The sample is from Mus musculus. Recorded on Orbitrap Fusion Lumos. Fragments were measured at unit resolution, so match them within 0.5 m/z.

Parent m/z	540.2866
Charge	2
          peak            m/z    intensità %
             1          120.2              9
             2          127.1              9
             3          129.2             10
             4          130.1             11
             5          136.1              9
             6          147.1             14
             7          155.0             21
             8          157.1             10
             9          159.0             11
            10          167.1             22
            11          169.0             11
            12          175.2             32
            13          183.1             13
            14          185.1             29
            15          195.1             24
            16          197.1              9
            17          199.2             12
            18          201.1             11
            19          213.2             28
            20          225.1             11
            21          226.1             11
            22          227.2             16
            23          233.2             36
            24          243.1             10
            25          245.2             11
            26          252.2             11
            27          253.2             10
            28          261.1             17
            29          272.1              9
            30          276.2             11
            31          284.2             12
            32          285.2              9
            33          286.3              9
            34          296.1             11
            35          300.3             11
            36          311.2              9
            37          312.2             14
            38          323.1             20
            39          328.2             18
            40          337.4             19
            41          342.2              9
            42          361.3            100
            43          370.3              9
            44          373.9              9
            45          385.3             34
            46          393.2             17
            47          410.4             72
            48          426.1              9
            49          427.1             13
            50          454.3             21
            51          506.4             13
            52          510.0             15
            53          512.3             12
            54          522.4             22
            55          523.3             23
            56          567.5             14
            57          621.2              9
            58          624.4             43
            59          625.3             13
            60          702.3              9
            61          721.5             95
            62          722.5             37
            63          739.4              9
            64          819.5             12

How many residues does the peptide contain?
It has 9 residues.

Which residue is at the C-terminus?
That is arginine (R).

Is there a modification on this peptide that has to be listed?
Yes. Present: phosphorylation on S6.

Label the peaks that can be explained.
y7-98^2 at 361.3, y7-98 at 721.5, y7^2 at 410.4, y6-98 at 624.4, a2 at 233.2, y3 at 385.3, y1 at 175.2, y4-98 at 454.3, b2 at 261.1, y5-98 at 567.5, y6-98 iso1 at 625.3, y7 at 819.5, y1-18 at 157.1, b2-18 at 243.1, immonium F at 120.2

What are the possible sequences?
IFPGLS(ph)PLR - near certain

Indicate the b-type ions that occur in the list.
b2.